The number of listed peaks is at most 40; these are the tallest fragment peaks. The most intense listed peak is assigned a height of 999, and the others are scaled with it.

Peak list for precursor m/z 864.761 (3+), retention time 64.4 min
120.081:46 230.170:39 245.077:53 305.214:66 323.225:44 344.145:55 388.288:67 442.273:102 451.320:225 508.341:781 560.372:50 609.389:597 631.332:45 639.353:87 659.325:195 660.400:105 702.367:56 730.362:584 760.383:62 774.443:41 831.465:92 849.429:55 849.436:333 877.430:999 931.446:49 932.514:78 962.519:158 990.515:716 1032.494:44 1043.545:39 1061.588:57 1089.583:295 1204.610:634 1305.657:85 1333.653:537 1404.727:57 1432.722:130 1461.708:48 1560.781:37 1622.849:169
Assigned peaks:
120.081: immonium F
245.077: int(DE)
305.214: intact tag
344.145: int(VDE)
442.273: b1
451.320: y1
508.341: y2
609.389: y3
631.332: a3
659.325: b3
702.367: a4
730.362: b4
760.383: y4
849.436: a5
877.430: b5
931.446: y7
962.519: a6
990.515: b6
1032.494: y8
1061.588: a7
1089.583: b7
1204.610: b8
1305.657: a9
1333.653: b9
1404.727: a10
1432.722: b10
1560.781: b11
Suggested sequence: [TMTpro]-HGC[Carbamidomethyl]AFLVDEVQTGGGC[Trioxidation]TGK[TMTpro] - 0.90
Formula: C96[13C]14H176N26[15N]4O37S2; Calculated monoisotopic mass: 2591.2605 Da; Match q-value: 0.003; Protein: 4-aminobutyrate aminotransferase, mitochondrial (Abat, P50554); Location: 319-337; Precursor neutral mass: 2591.261 Da; Order taken from the database: G2-C3

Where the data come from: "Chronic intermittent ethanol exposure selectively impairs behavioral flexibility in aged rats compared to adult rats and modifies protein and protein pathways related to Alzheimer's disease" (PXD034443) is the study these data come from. Organism(s): Rattus norvegicus. Experimental condition: material: hippocampus; time: aged (70 weeks old at start); tmt mix: ethanol gavage and water gavage rats; fraction: 21. Proteins were subjected to digestion with trypsin. Instrument = Q Exactive HF.